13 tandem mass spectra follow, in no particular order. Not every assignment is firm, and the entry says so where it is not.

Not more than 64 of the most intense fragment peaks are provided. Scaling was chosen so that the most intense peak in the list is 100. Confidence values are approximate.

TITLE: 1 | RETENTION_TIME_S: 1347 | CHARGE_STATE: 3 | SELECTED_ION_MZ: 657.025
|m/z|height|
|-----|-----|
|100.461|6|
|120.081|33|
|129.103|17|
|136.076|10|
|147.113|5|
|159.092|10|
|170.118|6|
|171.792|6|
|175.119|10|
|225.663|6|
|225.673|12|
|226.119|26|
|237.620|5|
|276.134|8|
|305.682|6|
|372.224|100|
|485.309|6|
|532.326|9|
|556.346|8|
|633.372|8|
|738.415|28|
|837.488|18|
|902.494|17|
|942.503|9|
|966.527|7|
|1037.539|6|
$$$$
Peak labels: y1 147.113; y3 372.224; y4 485.309; y5 556.346; y9 902.494; b7 738.415; b8 837.488; b9 966.527; y1-H2O 129.103; internal PQ 226.119
Shortlist:
  KLLNGPDVETGTSTAIPQK, probability 0.90
Bond coverage: 8 of 18 | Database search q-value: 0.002

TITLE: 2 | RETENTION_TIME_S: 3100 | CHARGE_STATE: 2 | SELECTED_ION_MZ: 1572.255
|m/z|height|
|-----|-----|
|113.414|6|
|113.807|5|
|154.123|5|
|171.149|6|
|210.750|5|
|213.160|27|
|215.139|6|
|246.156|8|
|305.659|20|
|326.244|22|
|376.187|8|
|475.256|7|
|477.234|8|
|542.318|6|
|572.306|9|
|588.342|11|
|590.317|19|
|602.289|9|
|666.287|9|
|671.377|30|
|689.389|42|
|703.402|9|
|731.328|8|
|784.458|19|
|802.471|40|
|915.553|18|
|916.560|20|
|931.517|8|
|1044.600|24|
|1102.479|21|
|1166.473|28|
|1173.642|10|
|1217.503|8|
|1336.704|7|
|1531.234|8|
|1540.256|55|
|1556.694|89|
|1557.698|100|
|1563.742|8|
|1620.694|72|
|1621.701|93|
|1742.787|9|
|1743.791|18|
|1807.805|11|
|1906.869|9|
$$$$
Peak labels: y2 246.156; y6 666.287; y10 1166.473; y14 1620.694; b2 213.160; b3 326.244; b5 588.342; b6 689.389; b7 802.471; b8 915.553; b9 1044.600; b10 1173.642; b11 1336.704; y6-CH4SO 602.289; y7-CH4SO 731.328; y10-CH4SO 1102.479; y11-CH4SO 1217.503; y14-CH4SO 1556.694; y16-CH4SO 1742.787; b6-H2O 671.377; b7-H2O 784.458; internal LFD 376.187; internal VLFD 475.256; internal LFDT 477.234; b8 isotope 916.560; y14-CH4SO isotope 1557.698; y14 isotope 1621.701; y16-CH4SO isotope 1743.791
Shortlist:
  IVLFDTLLEEYSVPNKDNQEESGM[+15.9949]EAR isolated at M+1, probability 0.98
Bond coverage: 13 of 26 | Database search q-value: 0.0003

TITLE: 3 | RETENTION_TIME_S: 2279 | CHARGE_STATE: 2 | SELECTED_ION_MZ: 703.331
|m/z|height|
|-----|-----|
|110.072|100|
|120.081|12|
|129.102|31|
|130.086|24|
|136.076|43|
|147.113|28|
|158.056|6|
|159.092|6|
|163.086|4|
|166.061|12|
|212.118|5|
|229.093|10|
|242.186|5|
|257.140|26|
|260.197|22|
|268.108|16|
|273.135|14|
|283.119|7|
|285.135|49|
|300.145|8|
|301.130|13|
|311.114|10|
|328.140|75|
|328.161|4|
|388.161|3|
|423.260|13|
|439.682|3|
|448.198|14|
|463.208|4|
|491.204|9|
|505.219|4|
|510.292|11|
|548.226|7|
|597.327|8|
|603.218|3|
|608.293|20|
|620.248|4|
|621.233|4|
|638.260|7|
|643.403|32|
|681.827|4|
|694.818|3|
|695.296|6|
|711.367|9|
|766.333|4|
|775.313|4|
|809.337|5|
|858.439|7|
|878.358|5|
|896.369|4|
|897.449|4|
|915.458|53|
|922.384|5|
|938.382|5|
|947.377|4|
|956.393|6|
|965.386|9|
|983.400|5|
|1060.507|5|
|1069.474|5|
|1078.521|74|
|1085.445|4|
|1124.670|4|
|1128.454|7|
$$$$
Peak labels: y1 147.113; y2 260.197; y3 423.260; y4 510.292; y5 597.327; y6 711.367; y7 858.439; y8 915.458; y9 1078.521; y10++ 608.293; b2 328.140; b3 491.204; b4 548.226; b5 695.296; b6 809.337; b7 896.369; b8 983.400; y1-H2O 129.102; y1-NH3 130.086; y2-H2O 242.186; y8-H2O 897.449; y9-H2O 1060.507; b7-H2O 878.358; b7-H2O++ 439.682; b8-H2O 965.386; b9-H2O 1128.454; a1 163.086; a2 300.145; a3 463.208; p-NH3++ 694.818; internal HY-CO 273.135; internal HY 301.130; internal HYGF 505.219; imm. H 110.072; imm. F 120.081; imm. Y 136.076
Shortlist:
  [+43.0058]-FHYGFNSSYLK, probability 0.85
  anything else, probability 0.15
Bond coverage: 10 of 10 | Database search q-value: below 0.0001

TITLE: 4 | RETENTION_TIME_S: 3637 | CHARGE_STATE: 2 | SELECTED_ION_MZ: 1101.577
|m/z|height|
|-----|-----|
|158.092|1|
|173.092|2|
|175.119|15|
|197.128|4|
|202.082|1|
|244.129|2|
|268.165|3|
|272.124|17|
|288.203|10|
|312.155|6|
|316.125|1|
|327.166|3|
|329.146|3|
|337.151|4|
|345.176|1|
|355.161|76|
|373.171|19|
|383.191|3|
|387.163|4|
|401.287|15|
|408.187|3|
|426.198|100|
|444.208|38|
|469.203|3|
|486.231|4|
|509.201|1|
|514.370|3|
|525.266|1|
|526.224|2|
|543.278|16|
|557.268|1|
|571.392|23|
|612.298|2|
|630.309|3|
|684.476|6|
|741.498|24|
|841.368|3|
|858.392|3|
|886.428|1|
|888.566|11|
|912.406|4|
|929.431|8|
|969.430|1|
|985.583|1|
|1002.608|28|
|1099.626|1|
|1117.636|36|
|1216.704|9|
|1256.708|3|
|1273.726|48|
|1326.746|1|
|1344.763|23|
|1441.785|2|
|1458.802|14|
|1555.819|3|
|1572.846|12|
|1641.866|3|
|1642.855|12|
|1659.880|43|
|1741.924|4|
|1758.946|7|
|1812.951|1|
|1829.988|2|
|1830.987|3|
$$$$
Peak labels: y1 175.119; y2 288.203; y3 401.287; y4 514.370; y5 571.392; y6 684.476; y7 741.498; y8 888.566; y9 1002.608; y10 1117.636; y11 1216.704; y12 1273.726; y13 1344.763; y14 1458.802; y15 1572.846; y16 1659.880; y17 1758.946; y18 1829.988; b2 272.124; b3 373.171; b4 444.208; b5 543.278; b6 630.309; b8 858.392; b9 929.431; y1-NH3 158.092; y9-NH3 985.583; y10-H2O 1099.626; y12-NH3 1256.708; y13-H2O 1326.746; y14-NH3 1441.785; y15-NH3 1555.819; y16-H2O 1641.866; y16-NH3 1642.855; y17-NH3 1741.924; y18-NH3 1812.951; b3-H2O 355.161; b4-H2O 426.198; b5-H2O 525.266; b6-H2O 612.298; b8-NH3 841.368; b9-NH3 912.406; b10-NH3 969.430; a2 244.129; a3 345.176; internal TA 173.092; internal SN 202.082; internal SNN 316.125; internal VDN 329.146; internal SNNA 387.163; y18 isotope 1830.987
Shortlist:
  [+43.0058]-DLTAVSNNAGVDNFGLGLLLR, probability 0.55
  anything else, probability 0.45

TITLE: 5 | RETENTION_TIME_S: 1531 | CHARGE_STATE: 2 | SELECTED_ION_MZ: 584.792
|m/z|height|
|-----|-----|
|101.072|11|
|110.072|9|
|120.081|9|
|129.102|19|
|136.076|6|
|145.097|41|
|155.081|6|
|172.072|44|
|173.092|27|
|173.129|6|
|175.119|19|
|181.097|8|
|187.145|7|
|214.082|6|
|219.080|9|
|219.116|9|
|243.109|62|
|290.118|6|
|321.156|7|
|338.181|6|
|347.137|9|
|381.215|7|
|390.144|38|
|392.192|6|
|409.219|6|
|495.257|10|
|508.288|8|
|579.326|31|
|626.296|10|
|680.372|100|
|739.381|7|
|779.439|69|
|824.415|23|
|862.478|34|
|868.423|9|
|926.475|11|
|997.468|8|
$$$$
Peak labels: y1 175.119; y2 338.181; y3 409.219; y4 508.288; y5 579.326; y6 680.372; y7 779.439; y8 926.475; b2 172.072; b3 243.109; b4 390.144; y2-NH3 321.156; y3-NH3 392.192; y7-H2O++ 381.215; y8-CH4SO 862.478; internal TA-CO 145.097; internal TA-H2O 155.081; internal TA 173.092; internal AM[+15.9949] 219.080; internal AAM[+15.9949] 290.118; imm. Y 136.076
Shortlist:
  [+43.0058]-GAAM[+15.9949]VTAVAYR, probability 0.90
Bond coverage: 9 of 10 | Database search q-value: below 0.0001

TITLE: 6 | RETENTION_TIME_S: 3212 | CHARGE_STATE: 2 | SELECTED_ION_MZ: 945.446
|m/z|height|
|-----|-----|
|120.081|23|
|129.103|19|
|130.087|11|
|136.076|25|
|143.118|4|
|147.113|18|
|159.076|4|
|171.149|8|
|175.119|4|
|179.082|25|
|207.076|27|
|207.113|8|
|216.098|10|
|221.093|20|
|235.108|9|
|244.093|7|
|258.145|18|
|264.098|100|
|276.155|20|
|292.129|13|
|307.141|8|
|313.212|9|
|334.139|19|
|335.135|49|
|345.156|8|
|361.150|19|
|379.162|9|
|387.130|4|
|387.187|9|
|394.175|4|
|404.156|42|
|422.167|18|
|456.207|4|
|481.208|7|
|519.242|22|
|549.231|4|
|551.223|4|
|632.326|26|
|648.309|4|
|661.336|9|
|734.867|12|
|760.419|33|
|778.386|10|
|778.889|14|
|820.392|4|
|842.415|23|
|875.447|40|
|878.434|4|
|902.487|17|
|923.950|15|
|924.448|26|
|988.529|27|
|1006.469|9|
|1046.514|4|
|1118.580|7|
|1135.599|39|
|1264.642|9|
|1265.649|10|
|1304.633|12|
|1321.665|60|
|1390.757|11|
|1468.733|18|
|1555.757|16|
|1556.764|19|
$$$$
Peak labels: y1 147.113; y2 276.155; y4 519.242; y5 632.326; y6 760.419; y7 875.447; y8 988.529; y9 1135.599; y10 1264.642; y11 1321.665; y11++ 661.336; y12 1468.733; y12++ 734.867; y13 1555.757; y13++ 778.386; y15++ 842.415; b1 207.076; b2 264.098; b3 335.135; b4 422.167; y1-H2O 129.103; y1-NH3 130.087; y2-H2O 258.145; y3-H2O 387.187; y9-NH3 1118.580; y11-NH3 1304.633; b4-H2O 404.156; b5-H2O 551.223; a1 179.082; a3 307.141; a4 394.175; internal AS 159.076; internal SF-CO 207.113; internal GAS 216.098; internal SF 235.108; internal NE 244.093; internal SFG 292.129; internal FGE 334.139; internal FGEF 481.208; imm. F 120.081; imm. Y 136.076; y13++ isotope 778.889; y10 isotope 1265.649; y13 isotope 1556.764
Shortlist:
  [+43.0058]-YGASFGEFIDKLNEEK, probability 0.90
Bond coverage: 14 of 15 | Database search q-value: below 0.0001

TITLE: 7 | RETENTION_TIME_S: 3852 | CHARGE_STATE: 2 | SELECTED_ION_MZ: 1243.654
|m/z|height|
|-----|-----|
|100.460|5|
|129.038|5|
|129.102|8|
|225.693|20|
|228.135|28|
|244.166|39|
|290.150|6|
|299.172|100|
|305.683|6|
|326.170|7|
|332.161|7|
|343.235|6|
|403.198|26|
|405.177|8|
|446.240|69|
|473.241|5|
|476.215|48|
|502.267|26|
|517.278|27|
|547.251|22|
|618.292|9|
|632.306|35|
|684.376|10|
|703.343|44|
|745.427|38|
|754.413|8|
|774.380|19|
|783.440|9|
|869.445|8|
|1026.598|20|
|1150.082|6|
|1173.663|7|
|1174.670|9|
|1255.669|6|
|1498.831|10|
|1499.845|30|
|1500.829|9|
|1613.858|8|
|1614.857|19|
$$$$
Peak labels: y2 244.166; y3 343.235; y7 745.427; y10 1026.598; y11 1173.663; y14 1498.831; y15 1613.858; b2 228.135; b3 299.172; b4 446.240; b5 517.278; b6 632.306; b7 703.343; b8 774.380; a1 129.102; internal AAF 290.150; internal DPI 326.170; internal PAY 332.161; internal APAY 403.198; internal AFAD 405.177; internal PIDF 473.241; internal PAYAV 502.267; y11 isotope 1174.670
Shortlist:
  [+43.0058]-IAAFADAAVDPIDFPLAPAYAVPK, probability 0.90
Bond coverage: 14 of 23 | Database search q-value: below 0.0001

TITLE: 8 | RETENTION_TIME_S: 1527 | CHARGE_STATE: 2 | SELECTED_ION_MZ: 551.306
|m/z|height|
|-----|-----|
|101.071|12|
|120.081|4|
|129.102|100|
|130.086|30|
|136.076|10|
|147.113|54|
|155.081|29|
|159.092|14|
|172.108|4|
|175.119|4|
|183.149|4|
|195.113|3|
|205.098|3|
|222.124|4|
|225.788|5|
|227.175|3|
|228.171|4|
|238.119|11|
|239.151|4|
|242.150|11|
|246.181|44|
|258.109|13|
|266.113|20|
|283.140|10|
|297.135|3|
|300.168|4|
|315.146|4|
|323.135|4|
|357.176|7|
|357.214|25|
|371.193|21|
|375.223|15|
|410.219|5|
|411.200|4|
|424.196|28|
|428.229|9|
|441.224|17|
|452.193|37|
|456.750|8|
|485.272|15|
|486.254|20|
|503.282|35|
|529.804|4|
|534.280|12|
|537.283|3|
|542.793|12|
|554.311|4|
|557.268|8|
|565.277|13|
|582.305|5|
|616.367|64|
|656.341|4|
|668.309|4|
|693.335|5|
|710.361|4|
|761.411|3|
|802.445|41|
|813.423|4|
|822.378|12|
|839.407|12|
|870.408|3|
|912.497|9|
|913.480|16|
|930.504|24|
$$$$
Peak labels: y1 147.113; y2 246.181; y3 375.223; y4 503.282; y5 616.367; y6 802.445; y7 930.504; b1 172.108; b2 300.168; y1-H2O 129.102; y1-NH3 130.086; y2-H2O 228.171; y3-H2O 357.214; y4-H2O 485.272; y7-H2O 912.497; y7-NH3 913.480; y7-H2O++ 456.750; b2-NH3 283.140; b4-NH3 582.305; b5-NH3 710.361; b6-NH3 839.407; p-NH3++ 542.793; internal LQ 242.150; internal QE 258.109; internal QW 315.146; internal QEV 357.176; internal LQE 371.193; internal QWL 428.229; internal WLQE 557.268; imm. Q 101.071; imm. W 159.092
Shortlist:
  [+43.0058]-KQWLQEVK, probability 0.90
Bond coverage: 7 of 7 | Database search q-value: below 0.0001

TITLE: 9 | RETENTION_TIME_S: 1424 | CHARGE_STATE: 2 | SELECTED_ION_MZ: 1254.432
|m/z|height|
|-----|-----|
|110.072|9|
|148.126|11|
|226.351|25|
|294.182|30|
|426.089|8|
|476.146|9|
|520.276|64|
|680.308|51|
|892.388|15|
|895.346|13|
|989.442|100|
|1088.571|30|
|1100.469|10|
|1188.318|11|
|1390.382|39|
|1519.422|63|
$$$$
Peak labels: y2 294.182; y4 520.276; y5 680.308; y7 892.388; y8 989.442; y15++ 895.346; b10 1188.318; b12 1390.382; b13 1519.422; y9-H2O 1100.469; imm. H 110.072
Shortlist:
  C[+39.9949]DTEDDC[+57.0215]GDHSDEPPDC[+57.0215]PEFK, probability 0.35
  anything else, probability 0.65

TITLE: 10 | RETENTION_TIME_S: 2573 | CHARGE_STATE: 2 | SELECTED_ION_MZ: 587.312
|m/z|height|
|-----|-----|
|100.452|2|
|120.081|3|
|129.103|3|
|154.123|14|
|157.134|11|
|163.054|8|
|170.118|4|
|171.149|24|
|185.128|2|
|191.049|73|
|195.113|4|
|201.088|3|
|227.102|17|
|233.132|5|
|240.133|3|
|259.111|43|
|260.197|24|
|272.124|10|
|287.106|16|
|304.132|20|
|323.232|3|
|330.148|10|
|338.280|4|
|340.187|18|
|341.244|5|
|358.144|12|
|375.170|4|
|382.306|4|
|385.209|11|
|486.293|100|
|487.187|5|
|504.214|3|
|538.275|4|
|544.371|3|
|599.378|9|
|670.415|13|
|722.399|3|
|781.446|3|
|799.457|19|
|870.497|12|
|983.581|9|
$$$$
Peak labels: y2 260.197; y4 486.293; y5 599.378; y6 670.415; y7 799.457; y8 870.497; y9 983.581; b1 191.049; b2 304.132; b3 375.170; b4 504.214; y1-H2O 129.103; y7-H2O 781.446; b2-CH4SO 240.133; a1 163.054; internal IA-CO 157.134; internal IA 185.128; internal AE 201.088; internal PE 227.102; internal AEA 272.124; internal IPE 340.187; internal IAEA 385.209
Shortlist:
  [+43.0058]-M[+15.9949]IAEAIPELK, probability 0.90
Bond coverage: 7 of 9 | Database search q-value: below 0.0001

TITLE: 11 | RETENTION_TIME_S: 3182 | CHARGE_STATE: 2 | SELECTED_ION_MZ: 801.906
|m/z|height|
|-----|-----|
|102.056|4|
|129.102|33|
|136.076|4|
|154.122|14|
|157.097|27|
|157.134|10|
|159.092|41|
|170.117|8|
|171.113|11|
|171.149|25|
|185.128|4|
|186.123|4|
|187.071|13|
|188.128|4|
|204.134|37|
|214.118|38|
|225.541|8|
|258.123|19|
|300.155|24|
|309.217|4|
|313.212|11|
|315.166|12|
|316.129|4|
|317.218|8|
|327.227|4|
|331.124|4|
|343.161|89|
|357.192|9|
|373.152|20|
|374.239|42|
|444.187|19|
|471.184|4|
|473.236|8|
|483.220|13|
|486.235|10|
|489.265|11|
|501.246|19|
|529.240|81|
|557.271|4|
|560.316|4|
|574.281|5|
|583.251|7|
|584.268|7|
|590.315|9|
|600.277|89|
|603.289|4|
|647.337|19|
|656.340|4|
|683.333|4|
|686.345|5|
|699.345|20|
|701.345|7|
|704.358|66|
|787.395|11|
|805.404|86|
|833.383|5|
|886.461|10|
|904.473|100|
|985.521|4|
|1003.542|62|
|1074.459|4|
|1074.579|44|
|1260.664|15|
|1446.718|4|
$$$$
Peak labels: y2 204.134; y3 317.218; y4 374.239; y5 489.265; y6 590.315; y7 647.337; y8 704.358; y9 805.404; y10 904.473; y11 1003.542; y12 1074.579; y13 1260.664; y15 1446.718; b1 157.097; b2 214.118; b3 343.161; b4 529.240; b5 600.277; b6 699.345; y8-H2O 686.345; y9-H2O 787.395; y10-H2O 886.461; a1 129.102; a2 186.123; a3 315.166; a4 501.246; internal AV 171.113; internal GE 187.071; internal WA 258.123; internal EW 316.129; internal GGTD 331.124; internal WAV 357.192; internal GEW 373.152; internal GEWA 444.187; internal EWAV 486.235; imm. E 102.056; imm. W 159.092
Shortlist:
  [+43.0058]-LGEWAVVTGGTDGIGK, probability 0.90
Bond coverage: 14 of 15 | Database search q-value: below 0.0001

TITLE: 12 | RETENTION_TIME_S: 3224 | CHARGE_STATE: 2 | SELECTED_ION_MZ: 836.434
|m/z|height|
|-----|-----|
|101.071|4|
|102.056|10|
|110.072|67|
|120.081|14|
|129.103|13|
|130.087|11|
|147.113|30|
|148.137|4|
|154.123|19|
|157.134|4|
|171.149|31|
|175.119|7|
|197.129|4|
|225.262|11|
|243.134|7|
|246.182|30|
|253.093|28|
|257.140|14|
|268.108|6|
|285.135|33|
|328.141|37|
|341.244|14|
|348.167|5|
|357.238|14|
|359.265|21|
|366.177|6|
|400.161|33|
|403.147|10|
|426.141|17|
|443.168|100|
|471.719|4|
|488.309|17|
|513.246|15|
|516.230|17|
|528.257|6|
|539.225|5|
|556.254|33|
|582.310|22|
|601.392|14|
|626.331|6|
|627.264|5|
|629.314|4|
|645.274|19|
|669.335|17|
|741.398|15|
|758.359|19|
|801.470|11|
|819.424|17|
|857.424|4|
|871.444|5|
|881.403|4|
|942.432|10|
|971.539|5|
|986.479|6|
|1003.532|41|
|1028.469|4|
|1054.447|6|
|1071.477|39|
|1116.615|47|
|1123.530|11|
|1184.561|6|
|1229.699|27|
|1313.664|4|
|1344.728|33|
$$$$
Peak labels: y1 147.113; y2 246.182; y3 359.265; y4 488.309; y5 601.392; y7 801.470; y9 1003.532; y10 1116.615; y11 1229.699; y12 1344.728; y13++ 741.398; b2 328.141; b3 443.168; b4 556.254; b5 669.335; b8 942.432; b8++ 471.719; b9 1071.477; b10 1184.561; y1-H2O 129.103; y1-NH3 130.087; a4 528.257; internal EI 243.134; internal HD 253.093; internal HDI 366.177; internal SDAE 403.147; imm. E 102.056; imm. H 110.072; imm. F 120.081
Shortlist:
  [+43.0058]-FHDIISDAEIEIVK, probability 0.90
Bond coverage: 12 of 13 | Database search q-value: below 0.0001

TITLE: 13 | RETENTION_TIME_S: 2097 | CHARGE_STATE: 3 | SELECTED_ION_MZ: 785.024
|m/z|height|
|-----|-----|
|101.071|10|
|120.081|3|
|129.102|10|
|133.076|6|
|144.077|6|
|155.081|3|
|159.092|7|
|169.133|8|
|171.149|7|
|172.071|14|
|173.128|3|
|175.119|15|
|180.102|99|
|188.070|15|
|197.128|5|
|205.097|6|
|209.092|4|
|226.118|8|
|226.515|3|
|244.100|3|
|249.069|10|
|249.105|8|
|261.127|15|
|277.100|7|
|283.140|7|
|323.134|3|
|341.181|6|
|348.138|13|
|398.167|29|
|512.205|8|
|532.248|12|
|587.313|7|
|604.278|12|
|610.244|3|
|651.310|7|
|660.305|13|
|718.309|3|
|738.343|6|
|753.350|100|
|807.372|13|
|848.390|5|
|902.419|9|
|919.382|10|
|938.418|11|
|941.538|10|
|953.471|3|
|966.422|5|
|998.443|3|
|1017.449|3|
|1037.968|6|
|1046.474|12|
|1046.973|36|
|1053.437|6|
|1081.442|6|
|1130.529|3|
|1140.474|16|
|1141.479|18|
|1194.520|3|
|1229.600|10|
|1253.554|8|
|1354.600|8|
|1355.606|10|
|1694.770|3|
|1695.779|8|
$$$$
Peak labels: y1 175.119; y4 532.248; y5 660.305; y6 807.372; y7 938.418; y8 1053.437; y9 1140.474; y10 1253.554; y11 1354.600; y14 1694.770; y18++ 1046.474; b2 261.127; y18-NH3++ 1037.968; b2-CH4SO 197.128; imm. Q 101.071; imm. F 120.081; y18++ isotope 1046.973; y9 isotope 1141.479; y11 isotope 1355.606; y14 isotope 1695.779
Shortlist:
  LM[+15.9949]PGQDPDKTISDMFQNQDR isolated at M+1, probability 0.90
  LM[+15.9949]PGQ[+0.9840]DPDKTISDMFQNQDR, probability 0.05
Bond coverage: 11 of 19 | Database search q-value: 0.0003

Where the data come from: The sample analysed here came from Mus musculus. A biotinylated, photoreactive chemoproteomics probe mimicking the osteogenic oxysterol 20(S)-hydroxycholesterol was used to map its protein interactors in membranes of living mouse fibroblasts. Probe pulldowns with competition by 20(S)-hydroxycholesterol and related sterols were quantified by TMT multiplexing or label-free analysis. Proteins were digested with trypsin. Fragmentation: HCD.